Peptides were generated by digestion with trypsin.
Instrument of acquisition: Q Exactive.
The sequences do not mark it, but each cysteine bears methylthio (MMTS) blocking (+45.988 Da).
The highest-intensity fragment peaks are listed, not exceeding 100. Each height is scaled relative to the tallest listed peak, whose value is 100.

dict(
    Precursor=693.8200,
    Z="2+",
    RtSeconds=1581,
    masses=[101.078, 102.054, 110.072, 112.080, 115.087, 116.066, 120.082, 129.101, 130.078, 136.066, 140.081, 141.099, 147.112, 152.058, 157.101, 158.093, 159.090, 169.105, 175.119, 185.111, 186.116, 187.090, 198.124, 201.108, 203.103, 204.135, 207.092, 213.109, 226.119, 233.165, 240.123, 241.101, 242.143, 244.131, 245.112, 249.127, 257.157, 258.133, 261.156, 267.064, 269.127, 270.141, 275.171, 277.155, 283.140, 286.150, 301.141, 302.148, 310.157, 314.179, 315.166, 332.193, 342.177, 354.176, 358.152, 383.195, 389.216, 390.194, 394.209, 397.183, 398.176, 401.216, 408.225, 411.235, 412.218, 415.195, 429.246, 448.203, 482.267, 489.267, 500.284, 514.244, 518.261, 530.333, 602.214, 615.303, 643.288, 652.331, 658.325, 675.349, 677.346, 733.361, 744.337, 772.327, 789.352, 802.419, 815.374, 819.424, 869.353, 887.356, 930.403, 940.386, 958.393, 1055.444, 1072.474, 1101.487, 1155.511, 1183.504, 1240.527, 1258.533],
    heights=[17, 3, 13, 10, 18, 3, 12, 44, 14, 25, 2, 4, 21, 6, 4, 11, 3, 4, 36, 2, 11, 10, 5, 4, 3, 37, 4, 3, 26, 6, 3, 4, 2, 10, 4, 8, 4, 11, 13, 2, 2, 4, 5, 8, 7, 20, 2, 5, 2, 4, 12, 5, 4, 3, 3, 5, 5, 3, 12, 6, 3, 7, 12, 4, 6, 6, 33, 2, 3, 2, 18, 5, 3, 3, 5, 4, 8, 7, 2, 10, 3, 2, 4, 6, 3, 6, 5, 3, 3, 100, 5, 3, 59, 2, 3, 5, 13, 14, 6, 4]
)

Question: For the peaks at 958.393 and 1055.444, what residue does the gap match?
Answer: The spacing of 97.051 matches proline (P), whose residue mass is 97.053.

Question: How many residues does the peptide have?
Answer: Residues: 12.

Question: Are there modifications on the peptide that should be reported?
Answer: Yes. Modification entry: acetylation on the N-terminus.

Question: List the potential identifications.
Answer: [+42.0106]-SRPMEEDAPQGK (secure)

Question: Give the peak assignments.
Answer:
102.05 a1
129.10 y1-H2O
147.11 y1
198.12 internal PQ-CO
204.14 y2
226.12 internal PQ
269.13 b2-NH3
283.14 internal PQG
286.15 b2
315.17 y3-NH3
332.19 y3
354.18 internal APQG
411.24 y4-H2O
412.22 y4-NH3
429.25 y4
500.28 y5
514.24 b4
602.21 internal PMEED
615.30 y6
643.29 b5
744.34 a6
772.33 b6
869.35 b7-H2O
887.36 b7
930.40 a8
940.39 b8-H2O
958.39 b8
1055.44 b9
1101.49 y10
1155.51 a10
1183.50 b10
1240.53 b11

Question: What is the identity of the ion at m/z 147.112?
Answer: The ion y1 accounts for m/z 147.112: the last residue (K), charge 1+.

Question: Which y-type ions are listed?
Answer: y1, y2, y3, y4, y5, y6 and y10.

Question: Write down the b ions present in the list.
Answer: b2, b4, b5, b6, b7, b8, b9, b10 and b11.